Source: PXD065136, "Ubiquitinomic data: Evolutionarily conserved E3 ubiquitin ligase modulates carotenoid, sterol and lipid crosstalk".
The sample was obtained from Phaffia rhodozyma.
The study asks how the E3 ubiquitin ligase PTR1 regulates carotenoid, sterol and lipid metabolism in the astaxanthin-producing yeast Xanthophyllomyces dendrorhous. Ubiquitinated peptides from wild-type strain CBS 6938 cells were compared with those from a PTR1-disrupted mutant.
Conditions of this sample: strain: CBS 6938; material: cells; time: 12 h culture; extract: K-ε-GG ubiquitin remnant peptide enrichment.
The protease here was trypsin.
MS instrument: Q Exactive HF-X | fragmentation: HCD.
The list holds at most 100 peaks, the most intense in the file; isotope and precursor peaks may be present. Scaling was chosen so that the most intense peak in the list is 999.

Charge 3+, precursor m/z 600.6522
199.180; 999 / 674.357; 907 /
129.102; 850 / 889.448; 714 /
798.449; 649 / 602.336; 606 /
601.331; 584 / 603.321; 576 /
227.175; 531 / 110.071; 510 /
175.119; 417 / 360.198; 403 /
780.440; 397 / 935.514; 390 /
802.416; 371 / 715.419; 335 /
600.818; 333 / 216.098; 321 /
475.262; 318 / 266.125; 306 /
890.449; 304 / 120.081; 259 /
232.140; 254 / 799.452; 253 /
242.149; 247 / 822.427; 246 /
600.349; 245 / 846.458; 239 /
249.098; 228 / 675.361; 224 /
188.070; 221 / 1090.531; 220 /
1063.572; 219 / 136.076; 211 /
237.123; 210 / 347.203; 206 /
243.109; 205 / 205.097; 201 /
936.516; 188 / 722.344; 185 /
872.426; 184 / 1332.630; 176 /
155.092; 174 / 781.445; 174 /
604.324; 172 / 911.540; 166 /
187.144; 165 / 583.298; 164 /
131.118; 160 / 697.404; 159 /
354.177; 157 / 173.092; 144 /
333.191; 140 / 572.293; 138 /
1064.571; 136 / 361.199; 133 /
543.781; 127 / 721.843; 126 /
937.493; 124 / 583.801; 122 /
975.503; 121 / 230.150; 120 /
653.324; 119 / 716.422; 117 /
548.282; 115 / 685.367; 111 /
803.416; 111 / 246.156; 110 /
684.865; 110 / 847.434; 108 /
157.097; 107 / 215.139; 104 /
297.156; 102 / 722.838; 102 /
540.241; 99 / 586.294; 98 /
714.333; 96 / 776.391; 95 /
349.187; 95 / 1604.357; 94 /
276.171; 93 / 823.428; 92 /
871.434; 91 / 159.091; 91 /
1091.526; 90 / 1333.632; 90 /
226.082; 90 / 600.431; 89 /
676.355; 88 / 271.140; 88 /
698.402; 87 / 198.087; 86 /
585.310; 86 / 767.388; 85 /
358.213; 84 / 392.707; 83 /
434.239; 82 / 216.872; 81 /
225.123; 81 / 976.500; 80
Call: LLIQNQDEMIK[+114.0429]QGR
Chance of being right: 99%
Modified residues: a diglycine remnant of ubiquitin on K11
Calculated monoisotopic mass: 1798.9360 Da
Bonds covered: 10 of 13
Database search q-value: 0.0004
Source protein: ADP/ATP translocase (A0A0F7SX68)
Residues: 38-51
Order not shown by the fragments: I3-Q4, N5-Q6
Ion assignments:
ion	m/z
y1	175.119
y2	232.140
y3	360.198
y4	602.336
y5	715.419
y5(2+)	358.213
y6	846.458
y7	975.503
y8	1090.531
y10	1332.630
b2	227.175
y4-NH3	585.310
y11-H2O(2+)	721.843
b12-NH3(2+)	776.391
a2	199.180
y3 M+1	361.199
y5 M+1	716.422
y11-H2O(2+) M+1	722.344
y7 M+1	976.500
y8 M+1	1091.526
y10 M+1	1333.632